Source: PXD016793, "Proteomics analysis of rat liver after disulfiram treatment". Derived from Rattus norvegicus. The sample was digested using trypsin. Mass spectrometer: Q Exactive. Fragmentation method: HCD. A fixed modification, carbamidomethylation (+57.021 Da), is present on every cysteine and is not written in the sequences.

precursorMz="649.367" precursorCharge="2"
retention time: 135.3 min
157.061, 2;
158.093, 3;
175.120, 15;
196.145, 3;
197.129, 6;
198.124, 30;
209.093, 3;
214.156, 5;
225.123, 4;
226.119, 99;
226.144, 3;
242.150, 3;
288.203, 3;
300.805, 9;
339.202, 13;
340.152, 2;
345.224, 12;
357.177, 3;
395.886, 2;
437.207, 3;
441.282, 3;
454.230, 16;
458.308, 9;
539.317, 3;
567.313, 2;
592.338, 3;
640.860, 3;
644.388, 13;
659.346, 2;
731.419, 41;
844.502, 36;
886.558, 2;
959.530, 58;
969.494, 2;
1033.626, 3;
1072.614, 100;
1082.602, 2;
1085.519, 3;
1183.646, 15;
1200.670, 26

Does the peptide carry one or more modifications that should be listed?
Modifications to report: none.

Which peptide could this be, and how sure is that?
PQLDLSWLGLR
Reliability: confident, 99%
Not ruled out: none found

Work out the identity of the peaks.
1072.614  y9
226.119  b2
959.530  y8
731.419  y6
844.502  y7
198.124  a2
1200.670  y10
454.230  b4
175.120  y1
1183.646  y10-NH3
339.202  b3
644.388  y5
345.224  y3
458.308  y4
214.156  QL-CO internal
357.177  QLD internal
441.282  y4-NH3
539.317  a5
288.203  y2
242.150  QL internal
158.093  y1-NH3
209.093  b2-NH3
437.207  b4-NH3
567.313  b5